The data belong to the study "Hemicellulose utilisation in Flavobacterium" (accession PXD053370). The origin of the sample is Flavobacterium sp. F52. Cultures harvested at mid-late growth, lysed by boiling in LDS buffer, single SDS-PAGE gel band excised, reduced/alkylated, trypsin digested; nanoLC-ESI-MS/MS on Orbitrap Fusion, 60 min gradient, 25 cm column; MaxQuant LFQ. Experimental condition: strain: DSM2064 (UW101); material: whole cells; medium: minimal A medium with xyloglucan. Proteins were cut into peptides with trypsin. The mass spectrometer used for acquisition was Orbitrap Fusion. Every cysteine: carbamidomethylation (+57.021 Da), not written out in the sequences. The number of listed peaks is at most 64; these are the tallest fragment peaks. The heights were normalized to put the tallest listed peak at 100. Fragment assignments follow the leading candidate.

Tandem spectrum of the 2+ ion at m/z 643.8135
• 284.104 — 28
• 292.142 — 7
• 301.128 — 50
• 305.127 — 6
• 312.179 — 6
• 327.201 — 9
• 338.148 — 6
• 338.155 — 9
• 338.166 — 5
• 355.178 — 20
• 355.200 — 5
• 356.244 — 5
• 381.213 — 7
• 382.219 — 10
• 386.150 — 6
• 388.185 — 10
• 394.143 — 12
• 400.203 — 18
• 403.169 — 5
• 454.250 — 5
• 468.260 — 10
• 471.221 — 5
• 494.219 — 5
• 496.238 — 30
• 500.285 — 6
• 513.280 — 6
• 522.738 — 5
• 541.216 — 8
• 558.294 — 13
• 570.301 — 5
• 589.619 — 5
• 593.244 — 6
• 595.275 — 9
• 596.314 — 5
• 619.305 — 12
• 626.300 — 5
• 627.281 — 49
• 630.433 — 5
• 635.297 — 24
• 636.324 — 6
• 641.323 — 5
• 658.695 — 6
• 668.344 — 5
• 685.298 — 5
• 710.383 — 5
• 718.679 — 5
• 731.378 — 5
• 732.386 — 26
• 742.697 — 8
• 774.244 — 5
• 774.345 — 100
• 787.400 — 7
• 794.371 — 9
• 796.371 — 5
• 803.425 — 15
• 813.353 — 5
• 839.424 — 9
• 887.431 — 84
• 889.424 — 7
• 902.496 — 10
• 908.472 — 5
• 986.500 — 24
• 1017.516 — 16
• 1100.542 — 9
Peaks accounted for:
284.10  b2-NH3+
301.13  b2+
327.20  internal NVL
381.21  y3+
394.14  internal FMD
400.20  b3+
496.24  y4+
513.28  b4+
627.28  y5+
635.30  prec-NH3++
774.35  y6+
887.43  y7+
986.50  y8+
1100.54  y9+
Possible sequences:
1. WNVLFMDFSK [99%]
Theoretical neutral mass: 1285.6165 Da
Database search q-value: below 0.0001